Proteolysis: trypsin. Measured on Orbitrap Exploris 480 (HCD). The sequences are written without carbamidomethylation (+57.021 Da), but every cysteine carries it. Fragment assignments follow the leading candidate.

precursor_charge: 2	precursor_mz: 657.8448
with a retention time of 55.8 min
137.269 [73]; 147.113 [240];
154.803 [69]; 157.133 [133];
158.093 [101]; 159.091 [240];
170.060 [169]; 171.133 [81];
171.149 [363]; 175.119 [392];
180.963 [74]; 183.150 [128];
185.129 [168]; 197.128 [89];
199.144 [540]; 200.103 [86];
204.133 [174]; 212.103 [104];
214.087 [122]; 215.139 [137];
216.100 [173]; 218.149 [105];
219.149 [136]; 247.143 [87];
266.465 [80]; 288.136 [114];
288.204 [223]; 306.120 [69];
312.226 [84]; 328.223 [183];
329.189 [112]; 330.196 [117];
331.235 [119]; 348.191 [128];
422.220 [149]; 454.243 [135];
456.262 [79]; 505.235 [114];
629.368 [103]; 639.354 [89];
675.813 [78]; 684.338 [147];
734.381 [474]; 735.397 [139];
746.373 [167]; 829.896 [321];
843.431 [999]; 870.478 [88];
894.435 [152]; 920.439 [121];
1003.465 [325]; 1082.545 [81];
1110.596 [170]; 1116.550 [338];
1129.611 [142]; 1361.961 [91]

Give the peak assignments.
175.12 y1 +R
505.24 y4 +ENS
746.37 y6 +LQ
843.43 y7 +P
422.22 y7++
1003.47 y8 +C
1116.55 y9 +L
199.14 b2 +VV
312.23 b3 +L
158.09 y1-NH3
454.24 b4-H2O
171.15 a2

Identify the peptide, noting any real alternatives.
VVLCPLQENSR
Match probability: 99%

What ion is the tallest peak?
m/z 843.431 corresponds to y7, i.e. the last 7 residues (PLQENSR), charge 1+.